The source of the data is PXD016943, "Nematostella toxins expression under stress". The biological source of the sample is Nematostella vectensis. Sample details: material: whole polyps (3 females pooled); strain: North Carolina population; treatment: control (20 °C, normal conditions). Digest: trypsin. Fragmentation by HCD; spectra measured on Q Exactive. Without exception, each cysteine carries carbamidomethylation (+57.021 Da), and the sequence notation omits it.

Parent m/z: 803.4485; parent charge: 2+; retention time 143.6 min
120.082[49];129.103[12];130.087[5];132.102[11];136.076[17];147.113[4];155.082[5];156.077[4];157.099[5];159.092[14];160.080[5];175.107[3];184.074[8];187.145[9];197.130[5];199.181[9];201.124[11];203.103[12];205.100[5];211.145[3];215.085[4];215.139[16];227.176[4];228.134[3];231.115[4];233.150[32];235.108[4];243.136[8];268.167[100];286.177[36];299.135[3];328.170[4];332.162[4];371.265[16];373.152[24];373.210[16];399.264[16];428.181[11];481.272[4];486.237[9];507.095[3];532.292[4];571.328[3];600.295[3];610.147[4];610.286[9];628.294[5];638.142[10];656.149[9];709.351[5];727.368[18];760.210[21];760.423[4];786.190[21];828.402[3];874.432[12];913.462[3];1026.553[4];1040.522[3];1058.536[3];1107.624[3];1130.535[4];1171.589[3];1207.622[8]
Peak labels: 132.10 is y1, 233.15 is y2, 481.27 is y4, 1207.62 is y12, 286.18 is b3, 399.26 is b4, 913.46 is b10, 1026.55 is b11, 215.14 is y2-H2O, 155.08 is b2-H2O, 268.17 is b3-H2O, 1107.62 is b12-H2O, 371.27 is a4, 175.11 is int TT-CO, 199.18 is int LI-CO, 201.12 is int SL, 203.10 is int TT, 211.15 is int IP, 227.18 is int LI, 299.14 is int PGGS, 428.18 is int PGGSE, 120.08 is F immonium
Shortlist:
#1 ATLIPGGSESLVFTTL - strong, 85%
#2 other - very weak, 15%
Modifications: none; Molecular formula: C73H120N16O24; Monoisotopic mass: 1604.8661 Da; Mass error: +10.1 ppm; Cleavages seen: 7 of 15; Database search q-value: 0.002; Protein's organism: Nematostella vectensis; Observed mass: 1604.882 Da; Peptide ends: one end was not made by the enzyme; Stretches of unproven order: A1-L3, P5-S10, F13-T14